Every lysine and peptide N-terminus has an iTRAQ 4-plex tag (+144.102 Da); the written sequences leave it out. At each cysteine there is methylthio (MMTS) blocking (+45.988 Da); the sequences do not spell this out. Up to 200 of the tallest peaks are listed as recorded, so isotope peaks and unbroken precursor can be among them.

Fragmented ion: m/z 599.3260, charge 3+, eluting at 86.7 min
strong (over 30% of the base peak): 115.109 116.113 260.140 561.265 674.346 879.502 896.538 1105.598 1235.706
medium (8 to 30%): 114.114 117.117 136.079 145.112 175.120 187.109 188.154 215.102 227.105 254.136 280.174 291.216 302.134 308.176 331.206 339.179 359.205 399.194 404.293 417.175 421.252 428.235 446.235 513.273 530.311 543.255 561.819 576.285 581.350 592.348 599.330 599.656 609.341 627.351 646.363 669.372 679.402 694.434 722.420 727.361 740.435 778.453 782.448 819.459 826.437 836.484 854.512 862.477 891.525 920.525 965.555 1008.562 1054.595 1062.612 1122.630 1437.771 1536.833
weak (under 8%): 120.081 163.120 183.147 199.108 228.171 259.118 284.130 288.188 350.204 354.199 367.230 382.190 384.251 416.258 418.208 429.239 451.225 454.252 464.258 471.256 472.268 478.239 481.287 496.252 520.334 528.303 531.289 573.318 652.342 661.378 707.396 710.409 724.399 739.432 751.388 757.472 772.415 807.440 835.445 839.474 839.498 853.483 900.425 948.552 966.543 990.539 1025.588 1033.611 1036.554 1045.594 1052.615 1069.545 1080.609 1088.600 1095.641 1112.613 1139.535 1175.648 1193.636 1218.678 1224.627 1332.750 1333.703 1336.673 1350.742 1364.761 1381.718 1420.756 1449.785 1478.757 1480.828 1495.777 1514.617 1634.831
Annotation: y1 +R = 175.120; y3 +QI = 416.258; y4 +N = 530.311; y7 +PLR = 896.538; y8 +E = 1025.588; y9 +P = 1122.630; y9++ = 561.819; y10 +L = 1235.706; y11 +D = 1350.742; y12 +S = 1437.771; y13 +V = 1536.833; b1 +D = 260.140; b2 +V = 359.205; b3 +S = 446.235; b4 +D = 561.265; b5 +L = 674.346; b7 +PE = 900.425; y4-NH3 = 513.273; y5-NH3 = 669.372; y6-NH3 = 782.448; y7-NH3 = 879.502; y8-NH3 = 1008.562; y9-NH3 = 1105.598; y10-NH3 = 1218.678; y11-H2O = 1332.750; y11-NH3 = 1333.703; y12-NH3 = 1420.756; b4-H2O = 543.255; a2 = 331.206; p+++ = 599.330; int(VSD) = 302.134; int(PLRN) = 481.287; int(PLRNQ) = 609.341; reporter = 114.114; reporter = 115.109; reporter = 116.113; reporter = 117.117
Candidates, best first:
- DVSDLPEPLRNQIR 0.99
Calculated mass: 1794.9710 Da
Intensity explained: 50%
Cleavages seen: 10 of 13
Protein match: Inorganic pyrophosphatase (ppa, B7J515)
Organism: Acidithiobacillus ferrooxidans
Order not fixed by the main ion series: P8-R10, Q12-I13

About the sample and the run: The sample comes from Acidithiobacillus ferrooxidans ATCC 53993. Digested with trypsin. Spectra were acquired on TripleTOF 5600.